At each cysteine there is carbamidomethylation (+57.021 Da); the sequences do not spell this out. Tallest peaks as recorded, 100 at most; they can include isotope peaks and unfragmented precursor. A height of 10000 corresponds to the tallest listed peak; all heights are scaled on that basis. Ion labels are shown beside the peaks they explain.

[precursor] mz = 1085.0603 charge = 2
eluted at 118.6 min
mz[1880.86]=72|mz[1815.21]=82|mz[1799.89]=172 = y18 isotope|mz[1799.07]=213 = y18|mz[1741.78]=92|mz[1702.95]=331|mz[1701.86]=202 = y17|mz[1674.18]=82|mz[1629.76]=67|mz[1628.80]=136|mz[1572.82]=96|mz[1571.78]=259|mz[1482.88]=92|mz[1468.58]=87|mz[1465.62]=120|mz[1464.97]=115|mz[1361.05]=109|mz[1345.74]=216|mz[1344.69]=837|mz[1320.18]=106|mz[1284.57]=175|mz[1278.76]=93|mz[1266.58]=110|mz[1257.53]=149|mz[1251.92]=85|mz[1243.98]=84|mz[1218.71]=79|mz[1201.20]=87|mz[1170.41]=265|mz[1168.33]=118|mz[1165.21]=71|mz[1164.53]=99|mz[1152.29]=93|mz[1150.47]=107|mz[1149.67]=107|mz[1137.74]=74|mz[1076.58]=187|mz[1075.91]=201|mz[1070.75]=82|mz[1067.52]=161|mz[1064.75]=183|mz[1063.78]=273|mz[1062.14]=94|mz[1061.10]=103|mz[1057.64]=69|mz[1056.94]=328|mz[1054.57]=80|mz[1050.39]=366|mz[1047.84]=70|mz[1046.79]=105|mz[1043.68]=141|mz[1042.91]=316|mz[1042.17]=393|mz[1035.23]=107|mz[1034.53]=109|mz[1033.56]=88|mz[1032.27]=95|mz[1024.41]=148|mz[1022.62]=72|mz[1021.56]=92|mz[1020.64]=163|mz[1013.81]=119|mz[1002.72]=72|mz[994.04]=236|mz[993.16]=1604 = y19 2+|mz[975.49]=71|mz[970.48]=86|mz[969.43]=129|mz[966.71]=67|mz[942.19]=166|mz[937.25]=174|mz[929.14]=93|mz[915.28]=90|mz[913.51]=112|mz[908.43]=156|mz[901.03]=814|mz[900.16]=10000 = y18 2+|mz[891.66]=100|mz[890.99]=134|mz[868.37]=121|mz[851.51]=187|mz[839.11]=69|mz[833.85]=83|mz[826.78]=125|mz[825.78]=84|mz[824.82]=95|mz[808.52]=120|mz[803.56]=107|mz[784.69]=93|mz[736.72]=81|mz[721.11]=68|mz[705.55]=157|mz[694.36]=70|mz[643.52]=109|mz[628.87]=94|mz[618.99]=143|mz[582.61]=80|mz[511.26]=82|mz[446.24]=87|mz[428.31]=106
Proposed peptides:
* IAWPPPTELGSSGSTLEEGIK [60%]

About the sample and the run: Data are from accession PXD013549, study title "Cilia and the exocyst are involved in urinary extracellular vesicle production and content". Source organism: Canis lupus familiaris. Sample conditions: strain: MDCK; material: extracellular vesicles from conditioned medium; medium: MEM with 5% exosome-depleted FBS; extract: ultracentrifugation pellet, tryptic digest. Protein digestion was performed with trypsin. For these measurements the instrument was LTQ Orbitrap Elite. MS2 resolution: low (0.5 m/z tolerance).